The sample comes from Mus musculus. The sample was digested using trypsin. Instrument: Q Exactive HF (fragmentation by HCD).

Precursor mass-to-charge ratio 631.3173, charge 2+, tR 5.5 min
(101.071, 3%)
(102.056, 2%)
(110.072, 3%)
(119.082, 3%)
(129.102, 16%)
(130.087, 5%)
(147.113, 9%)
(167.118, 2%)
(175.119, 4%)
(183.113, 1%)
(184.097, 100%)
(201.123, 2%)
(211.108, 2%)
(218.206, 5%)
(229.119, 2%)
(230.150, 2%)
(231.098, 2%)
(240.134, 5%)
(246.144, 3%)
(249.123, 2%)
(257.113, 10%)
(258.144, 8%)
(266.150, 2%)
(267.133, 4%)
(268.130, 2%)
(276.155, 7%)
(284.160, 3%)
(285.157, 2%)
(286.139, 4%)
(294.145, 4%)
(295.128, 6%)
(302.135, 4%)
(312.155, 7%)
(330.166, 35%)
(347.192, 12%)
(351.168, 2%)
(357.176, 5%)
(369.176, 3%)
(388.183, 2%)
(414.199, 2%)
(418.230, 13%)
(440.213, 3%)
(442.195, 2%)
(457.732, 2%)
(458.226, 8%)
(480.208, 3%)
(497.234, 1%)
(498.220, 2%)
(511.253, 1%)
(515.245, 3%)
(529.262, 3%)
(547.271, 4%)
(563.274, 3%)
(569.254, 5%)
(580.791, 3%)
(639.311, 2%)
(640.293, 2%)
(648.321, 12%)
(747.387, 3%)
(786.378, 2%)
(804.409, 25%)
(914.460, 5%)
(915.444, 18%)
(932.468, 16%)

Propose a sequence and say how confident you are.
TK[+100.0160]QGVTEAAEK
Assignment confidence: secure

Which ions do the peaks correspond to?
| m/z | ion |
|---|---|
| 101.071 | immonium Q |
| 102.056 | immonium E |
| 129.102 | y1-H2O |
| 130.087 | y1-NH3 |
| 147.113 | y1 |
| 183.113 | int. VT-H2O |
| 201.123 | int. VT |
| 231.098 | int. TE |
| 258.144 | y2-H2O |
| 276.155 | y2 |
| 285.157 | int. QGV |
| 302.135 | int. TEA |
| 312.155 | b2-H2O |
| 330.166 | b2 |
| 347.192 | y3 |
| 357.176 | int. K[+100.0160]Q |
| 414.199 | int. K[+100.0160]QG |
| 418.230 | y4 |
| 440.213 | b3-H2O |
| 457.732 | y9-H2O++ |
| 458.226 | b3 |
| 497.234 | b4-H2O |
| 498.220 | b4-NH3 |
| 515.245 | b4 |
| 529.262 | y5-H2O |
| 547.271 | y5 |
| 580.791 | y10++ |
| 648.321 | y6 |
| 747.387 | y7 |
| 804.409 | y8 |
| 914.460 | y9-H2O |
| 915.444 | b8 |
| 932.468 | y9 |